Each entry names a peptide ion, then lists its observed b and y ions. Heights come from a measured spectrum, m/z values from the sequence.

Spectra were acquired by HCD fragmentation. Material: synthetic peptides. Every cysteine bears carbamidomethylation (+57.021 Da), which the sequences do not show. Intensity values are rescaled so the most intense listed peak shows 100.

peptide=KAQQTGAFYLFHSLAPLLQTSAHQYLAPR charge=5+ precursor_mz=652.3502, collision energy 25
110.071	5	imm. H
175.119	3	y1
272.172	7	y2
343.209	6	y3
442.741	6	y7^2+
456.293	4	y4
462.249	4	y12^3+
478.259	4	y8^2+
521.775	15	y9^2+
532.295	12	y14^3+
554.793	2	b10^2+
555.291	3	b15^3+
557.304	2	b5
572.299	51	y10^2+
614.326	4	b6
625.337	4	b17^3+
628.327	32	b11^2+
636.328	41	y11^2+
668.366	4	y18^3+
685.363	8	b7
692.870	31	y12^2+
696.857	4	b12^2+
717.388	7	y19^3+
739.400	2	b20^3+
740.373	12	b13^2+
747.415	9	y6
749.412	10	y13^2+
755.083	5	y20^3+
768.411	3	b21^3+
796.915	15	b14^2+
797.939	15	y14^2+
809.438	7	y21^3+
832.431	100	b8
832.433	100	b15^2+
837.776	2	b23^3+
858.460	3	y22^3+
880.462	3	b24^3+
880.960	5	b16^2+
884.474	4	y7
933.515	3	y17^2+
937.502	58	b17^2+
955.511	2	y8
994.044	8	b18^2+
1042.543	2	y9
1143.591	2	y10

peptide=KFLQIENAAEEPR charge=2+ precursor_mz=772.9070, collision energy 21
272.172	100	y2
276.171	24	b2
389.255	15	b3
401.214	30	y3
517.313	9	b4
530.257	16	y4
601.294	15	y5
630.397	31	b5
635.325	8	y11^2+
672.331	5	y6
708.859	36	y12^2+
759.440	19	b6
786.374	41	y7
915.417	61	y8
1028.501	40	y9
1144.600	26	b10
1156.559	22	y10
1269.643	36	y11
1273.642	62	b11
1416.712	19	y12

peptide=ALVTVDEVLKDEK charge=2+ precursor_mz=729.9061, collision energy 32
147.113	11	y1
185.128	100	b2
276.155	24	y2
284.197	26	b3
385.245	21	b4
391.182	18	y3
484.313	2	b5
488.253	4	y8^2+
519.277	27	y4
537.787	7	y9^2+
588.311	28	y10^2+
599.340	2	b6
632.361	27	y5
637.846	34	y11^2+
694.388	4	y12^2+
728.383	5	b7
731.430	16	y6
827.451	2	b8
860.472	21	y7
940.535	1	b9
975.499	65	y8
1074.568	37	y9
1175.615	74	y10
1183.657	8	b11
1274.684	25	y11
1312.699	3	b12

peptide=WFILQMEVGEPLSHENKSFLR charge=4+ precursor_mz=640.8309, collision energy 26
175.119	1	y1
334.155	13	b2
443.242	16	y11^3+
447.239	10	b3
447.246	10	y7^2+
505.263	5	y13^3+
515.775	1	y8^2+
538.286	8	y14^3+
559.291	5	y9^2+
560.323	6	b4
615.833	2	y10^2+
624.981	4	y16^3+
664.359	68	y11^2+
667.667	3	y17^3+
688.382	12	b5
705.362	7	y18^3+
728.881	11	y12^2+
743.056	7	y19^3+
757.392	100	y13^2+
792.079	2	y20^3+
806.926	50	y14^2+
819.422	10	b6
871.447	21	y15^2+
893.484	2	y7
936.967	17	y16^2+
948.465	16	b7
1000.997	2	y17^2+
1047.533	2	b8
1057.539	2	y18^2+
1104.555	2	b9